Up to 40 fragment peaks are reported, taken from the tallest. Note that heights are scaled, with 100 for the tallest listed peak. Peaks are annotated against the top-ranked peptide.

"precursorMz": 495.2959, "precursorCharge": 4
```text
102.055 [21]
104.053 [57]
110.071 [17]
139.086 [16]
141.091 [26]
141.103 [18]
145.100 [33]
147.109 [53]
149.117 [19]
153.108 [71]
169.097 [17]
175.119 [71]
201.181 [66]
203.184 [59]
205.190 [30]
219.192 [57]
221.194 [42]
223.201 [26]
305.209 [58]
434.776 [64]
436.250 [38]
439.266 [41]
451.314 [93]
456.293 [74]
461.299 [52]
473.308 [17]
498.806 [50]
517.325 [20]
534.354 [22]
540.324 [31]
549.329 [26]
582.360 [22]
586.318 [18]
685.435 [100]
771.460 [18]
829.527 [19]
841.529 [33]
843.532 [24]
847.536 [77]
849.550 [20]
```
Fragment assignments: y1 at 451.314, b2^2 at 434.776, cleaved tag at 305.209, Imm-M at 104.053, b3^2 at 498.806, b1 at 436.250, b4-H2O^2 at 540.324, b4^2 at 549.329, Imm-E at 102.055
Peptide call: (itraq8)-MK(itraq8)QTVEAMK(itraq8)
Assignment confidence: almost certain, 99%
Modifications: an iTRAQ 8-plex tag on the N-terminus, an iTRAQ 8-plex tag on K2 and an iTRAQ 8-plex tag on K9 | Formula: C65[13C]21H152N21[15N]3O23S2 | Theoretical neutral mass: 1977.1519 Da | Precursor error: +1.3 ppm | Matched intensity: 27% | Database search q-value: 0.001 | Order not fixed by the main ion series: V5-M8

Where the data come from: Sample: Capra hircus. Sample details: strain: Anhui white goat; material: ovary; itraq mix: prepubertal and pubertal ovaries. enzyme=trypsin. The data come from Q Exactive HF.